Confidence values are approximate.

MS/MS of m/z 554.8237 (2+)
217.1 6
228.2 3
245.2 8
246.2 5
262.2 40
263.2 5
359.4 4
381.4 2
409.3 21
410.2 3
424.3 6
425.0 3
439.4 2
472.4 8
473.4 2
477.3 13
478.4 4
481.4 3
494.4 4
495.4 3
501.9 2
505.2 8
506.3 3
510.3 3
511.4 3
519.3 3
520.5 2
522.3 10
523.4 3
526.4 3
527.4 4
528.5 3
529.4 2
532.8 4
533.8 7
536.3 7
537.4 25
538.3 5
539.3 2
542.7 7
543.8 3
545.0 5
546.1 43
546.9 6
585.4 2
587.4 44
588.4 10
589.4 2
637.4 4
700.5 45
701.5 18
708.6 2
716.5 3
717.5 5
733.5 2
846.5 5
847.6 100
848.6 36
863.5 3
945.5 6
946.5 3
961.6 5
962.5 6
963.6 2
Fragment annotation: 246.2 -> y(2), 359.4 -> y(3), 472.4 -> y(4), 587.4 -> y(5), 700.5 -> y(6), 847.6 -> y(7), 424.3 -> y(7)++, 961.6 -> y(8), 262.2 -> b(2), 409.3 -> b(3), 522.3 -> b(4), 637.4 -> b(5), 863.5 -> b(7), 962.5 -> b(8), 245.2 -> b(2)-NH3, 505.2 -> b(4)-NH3, 846.5 -> b(7)-NH3, 945.5 -> b(8)-NH3, 546.1 -> precursor-H2O++, 410.2 -> b(3) isotope, 473.4 -> y(4) isotope, 506.3 -> b(4)-NH3 isotope, 523.4 -> b(4) isotope, 588.4 -> y(5) isotope, 701.5 -> y(6) isotope, 848.6 -> y(7) isotope, 946.5 -> b(8)-NH3 isotope, 963.6 -> b(8) isotope
Rank 1: FNFIDLLVK 99%
Modified residues: none | Molecular formula: C55H85N11O13 | Monoisotopic mass: 1107.6328 Da | Cleavages seen: 8 of 8 | Observed mass: 1107.633 Da | Residues whose order the peaks leave open: none

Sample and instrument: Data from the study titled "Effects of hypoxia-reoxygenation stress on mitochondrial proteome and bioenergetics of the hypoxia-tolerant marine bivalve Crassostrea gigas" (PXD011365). The sample analysed here came from Magallana gigas. Sample conditions: material: gill mitochondria; extract: phosphoprotein-enriched mitochondrial proteins. The enzyme used for digestion was trypsin. Fragment m/z values are accurate only to about 0.5.